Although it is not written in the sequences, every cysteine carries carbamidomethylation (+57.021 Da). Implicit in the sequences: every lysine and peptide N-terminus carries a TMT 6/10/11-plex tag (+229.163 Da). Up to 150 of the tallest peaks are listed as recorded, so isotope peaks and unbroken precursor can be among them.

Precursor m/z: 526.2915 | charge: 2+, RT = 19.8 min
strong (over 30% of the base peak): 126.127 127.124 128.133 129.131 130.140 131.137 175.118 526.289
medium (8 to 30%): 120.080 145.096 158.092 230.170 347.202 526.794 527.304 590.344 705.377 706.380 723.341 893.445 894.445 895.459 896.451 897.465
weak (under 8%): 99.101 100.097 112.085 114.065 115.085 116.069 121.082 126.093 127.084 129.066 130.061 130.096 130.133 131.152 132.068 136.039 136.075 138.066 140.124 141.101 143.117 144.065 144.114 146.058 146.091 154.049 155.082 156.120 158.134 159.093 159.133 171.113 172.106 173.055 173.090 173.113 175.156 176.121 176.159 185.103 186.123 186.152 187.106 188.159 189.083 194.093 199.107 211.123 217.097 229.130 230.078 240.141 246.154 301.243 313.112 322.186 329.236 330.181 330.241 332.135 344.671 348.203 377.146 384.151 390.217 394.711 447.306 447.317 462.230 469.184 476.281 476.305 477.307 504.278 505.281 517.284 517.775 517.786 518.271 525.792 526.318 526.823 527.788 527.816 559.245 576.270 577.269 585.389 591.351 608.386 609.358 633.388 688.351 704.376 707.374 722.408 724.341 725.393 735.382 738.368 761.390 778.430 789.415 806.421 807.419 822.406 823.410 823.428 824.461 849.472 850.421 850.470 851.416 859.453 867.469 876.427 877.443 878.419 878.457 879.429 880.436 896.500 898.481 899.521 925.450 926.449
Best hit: VFNDTAR
Probability: 99%
Modified residues: only the fixed ones
Calculated monoisotopic mass: 1050.5661 Da
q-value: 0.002
Protein match: Ribonucleoside-diphosphate reductase (HaLaN_00482, A0A699YFY4)
Location: 278-284
Precursor neutral mass: 1050.568 Da
Order not fixed by the main ion series: none
Assignments: 131.137 reporter, 128.133 reporter, 129.131 reporter, 130.140 reporter, 126.127 reporter, 526.289 p++, 127.124 reporter, 175.118 y1, 526.794 p++ 13C, 158.092 y1-NH3, 705.377 b4, 120.080 imm(F), 230.170 tag ion, 347.202 y3, 723.341 y6, 706.380 b4 13C, 590.344 b3, 877.443 b6, 329.236 b1, 806.421 b5, 476.305 b2, 176.121 y1 13C, 301.243 a1, 724.341 y6 13C, 229.130 y2-NH3, 576.270 y5, 591.351 b3 13C, 807.419 b5 13C, 778.430 a5, 121.082 imm(F) 13C, 462.230 y4, 159.093 y1-NH3 13C, 130.133 reporter, 577.269 y5 13C, 330.181 y3-NH3, 559.245 y5-NH3, 246.154 y2, 517.775 p-NH3++, 330.241 b1 13C, 517.786 p-H2O++ 13C, 517.284 p-H2O++, 688.351 b4-NH3, 112.085 imm(R-NH3), 348.203 y3 13C, 377.146 int(FND), 477.307 b2 13C, 859.453 b6-H2O

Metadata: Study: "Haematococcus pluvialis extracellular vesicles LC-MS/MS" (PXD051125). Sample conditions: organism: Haematococcus pluvialis; material: extracellular vesicles from culture medium; treatment: high light (350 µmol/m2/s) and sodium acetate (45 mM) stress; extract: exosome protein extraction kit, tryptic peptides; method: TMT labelling, HPLC fractionation, LC-MS/MS. The protein sample was treated with trypsin for digestion.